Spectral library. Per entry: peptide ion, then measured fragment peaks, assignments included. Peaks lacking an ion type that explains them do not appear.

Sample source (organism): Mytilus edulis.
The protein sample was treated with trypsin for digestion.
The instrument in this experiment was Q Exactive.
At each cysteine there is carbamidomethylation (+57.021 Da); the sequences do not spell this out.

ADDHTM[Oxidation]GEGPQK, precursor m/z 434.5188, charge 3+
101.071 <11>(Q immonium)  102.055 <20>(E immonium)  110.071 <54>(H immonium)
129.102 <100>(y1-H2O)  130.086 <29>(y1-NH3)  147.113 <35>(y1)
159.077 <13>(a2)  187.071 <13>(b2)  258.144 <10>(y2-NH3)
283.140 <7>(int GPQ)  368.118 <11>(int DDH)  372.225 <13>(y3)
429.246 <37>(y4)  469.168 <4>(int DDHT)  500.731 <7>(y9++)
583.755 <12>(y11-CH4SO++)  615.310 <20>(y6)  615.757 <11>(y11++)
687.238 <7>(b6)  698.349 <16>(y7-CH4SO)  744.257 <4>(b7)
762.343 <8>(y7)  799.392 <14>(y8-CH4SO)  863.391 <10>(y8)
Match confidence: 0.99

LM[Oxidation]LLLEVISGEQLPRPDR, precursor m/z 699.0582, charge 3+
175.118 <35>(y1)  197.127 <17>(b2-CH4SO)  199.179 <24>(int LL-CO)
201.122 <11>(int IS)  215.138 <9>(int LE-CO)  227.174 <31>(int LL)
229.118 <10>(int EV)  233.130 <7>(a2)  243.133 <23>(int LE)
261.125 <97>(b2)  310.210 <13>(b3-CH4SO)  340.257 <8>(int LLL)
342.199 <14>(int LEV)  346.214 <5>(a3)  374.209 <79>(b3)
387.196 <16>(y3)  441.248 <11>(y7++)  455.283 <8>(int LLEV)
459.296 <7>(a4)  466.239 <6>(int PRPD)  469.300 <6>(int LLLE)
487.294 <16>(b4)  534.278 <12>(y9++)  577.797 <33>(y10++)
622.340 <7>(y5-H2O)  623.324 <21>(y5-NH3)  634.339 <36>(y11++)
683.872 <47>(y12++)  739.386 <8>(y13-H2O++)  739.889 <9>(y13-H2O++ M+1)
748.394 <75>(y13++)  804.935 <100>(y14++)  861.478 <56>(y15++)
918.020 <74>(y16++)  918.520 <100>(y16++ M+1)  1050.531 <10>(y9-NH3)
1136.575 <8>(y10-H2O)  1137.560 <26>(y10-NH3)  1154.585 <6>(y10)
1250.644 <12>(y11-NH3)
Match confidence: 0.99

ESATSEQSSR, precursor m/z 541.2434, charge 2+
102.055 <14>(a1)  175.119 <16>(y1)  189.086 <11>(a2)
199.071 <13>(b2-H2O)  262.150 <9>(y2)  349.182 <38>(y3)
371.158 <15>(b4-H2O)  460.211 <12>(y4-NH3)  477.241 <48>(y4)
606.284 <42>(y5)  693.314 <100>(y6)  794.358 <62>(y7)
865.395 <29>(y8)
Match confidence: 0.99

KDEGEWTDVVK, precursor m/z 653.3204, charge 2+
102.055 <16>(E immonium)  129.102 <100>(y1-H2O)  130.086 <35>(y1-NH3)
147.112 <59>(y1)  159.090 <5>(W immonium)  226.118 <11>(b2-H2O)
244.129 <8>(b2)  246.180 <15>(y2)  345.249 <4>(y3)
933.464 <6>(y8)  961.384 <26>(b8)  1060.456 <15>(b9)
1177.538 <22>(y10)
Match confidence: 0.99